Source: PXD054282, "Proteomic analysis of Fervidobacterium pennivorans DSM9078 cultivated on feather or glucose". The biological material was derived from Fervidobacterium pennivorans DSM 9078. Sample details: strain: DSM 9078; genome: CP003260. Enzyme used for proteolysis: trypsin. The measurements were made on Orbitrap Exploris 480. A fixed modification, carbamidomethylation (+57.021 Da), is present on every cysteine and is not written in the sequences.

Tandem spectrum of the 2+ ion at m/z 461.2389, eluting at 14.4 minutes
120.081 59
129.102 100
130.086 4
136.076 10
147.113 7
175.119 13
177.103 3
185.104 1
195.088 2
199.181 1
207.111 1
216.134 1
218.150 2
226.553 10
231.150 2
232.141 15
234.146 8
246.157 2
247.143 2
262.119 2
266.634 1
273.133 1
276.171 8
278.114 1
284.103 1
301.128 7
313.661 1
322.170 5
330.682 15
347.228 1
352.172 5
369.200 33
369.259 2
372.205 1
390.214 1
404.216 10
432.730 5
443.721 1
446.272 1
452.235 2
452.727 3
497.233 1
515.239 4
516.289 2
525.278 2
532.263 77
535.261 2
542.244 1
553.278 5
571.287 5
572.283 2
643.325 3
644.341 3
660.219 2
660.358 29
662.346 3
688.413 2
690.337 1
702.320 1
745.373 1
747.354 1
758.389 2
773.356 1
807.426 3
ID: GGFKYHGR, 0.99
PTMs: none; Formula: C42H60N14O10; Monoisotopic mass: 920.4617 Da; Matched intensity: 64%; Cleavages seen: 7 of 7; Protein match: Large ribosomal subunit protein uL18 (rplR, H9UD81); Location: 100-107; Order not shown by the fragments: none
Peak assignments: y1+ = 175.12 | y2+ = 232.14 | y3+ = 369.20 | y4+ = 532.26 | y4++ = 266.63 | y5+ = 660.36 | y5++ = 330.68 | y6+ = 807.43 | y6++ = 404.22 | y7++ = 432.73 | b3+ = 262.12 | b4+ = 390.21 | b5+ = 553.28 | b6+ = 690.34 | b7+ = 747.35 | y3-NH3+ = 352.17 | y4-NH3+ = 515.24 | y5-NH3++ = 322.17 | b4-H2O+ = 372.21 | b5-H2O+ = 535.26 | a6+ = 662.35 | precursor-H2O++ = 452.24 | precursor-NH3++ = 452.73 | internal HG = 195.09 | internal YH-CO = 273.13 | internal FK = 276.17 | internal YH = 301.13 | imm(F) = 120.08 | imm(Y) = 136.08